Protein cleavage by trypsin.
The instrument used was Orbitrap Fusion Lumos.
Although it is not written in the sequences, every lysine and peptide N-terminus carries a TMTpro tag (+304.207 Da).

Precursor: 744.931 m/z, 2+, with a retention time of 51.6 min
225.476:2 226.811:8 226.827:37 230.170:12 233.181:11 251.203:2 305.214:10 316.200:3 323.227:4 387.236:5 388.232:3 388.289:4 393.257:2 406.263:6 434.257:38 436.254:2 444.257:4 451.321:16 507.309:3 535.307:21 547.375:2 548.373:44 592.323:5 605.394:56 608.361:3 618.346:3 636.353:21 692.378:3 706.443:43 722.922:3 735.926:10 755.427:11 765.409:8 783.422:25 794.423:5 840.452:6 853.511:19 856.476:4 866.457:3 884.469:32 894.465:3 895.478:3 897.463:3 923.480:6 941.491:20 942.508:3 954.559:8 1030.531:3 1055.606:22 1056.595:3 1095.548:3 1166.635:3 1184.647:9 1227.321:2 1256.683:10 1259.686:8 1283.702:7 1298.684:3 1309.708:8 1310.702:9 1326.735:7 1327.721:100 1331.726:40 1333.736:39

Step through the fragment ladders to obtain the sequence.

The 2+ precursor ion, m/z 744.931, has neutral mass 1487.847 Da.

y ions read from the C-terminal end; the starting point is water plus a proton (19.018):
y1 451.321: +432.303 = K(+304.21)
y2 548.373: +97.052 = P
y3 605.394: +57.021 = G
y4 706.443: +101.049 = T
y5 853.511: +147.068 = F
y6 954.559: +101.048 = T
y7 1055.606: +101.047 = T
Step from the last y ion to MH+: 433.25 = E with the terminal +304.21

b ions in order from the N-terminus, measured from a proton (1.007):
b1 434.257: +433.250 = E with the terminal +304.21
b2 535.307: +101.050 = T
b3 636.353: +101.046 = T
b4 783.422: +147.069 = F
b5 884.469: +101.047 = T
b6 941.491: +57.022 = G
The gap from the last b ion to the whole peptide (MH+, less water) is 529.35, which corresponds to a mass that would fit K(+304.21) + P

So the match is ETTFTGPK, and its mass works out to 1487.848 Da.

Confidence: 0.99
Interpreted peaks: y1 (451.321), y2 (548.373), y3 (605.394), y4 (706.443), y5 (853.511), y6 (954.559), y7 (1055.606), b1 (434.257), b2 (535.307), b3 (636.353), b4 (783.422), b5 (884.469), b6 (941.491), b3-H2O (618.346), b4-H2O (765.409), b5-H2O (866.457), b6-H2O (923.480), a1 (406.263), a2 (507.309), a3 (608.361), a4 (755.427), a5 (856.476), p-H2O(2+) (735.926), cleaved tag (305.214)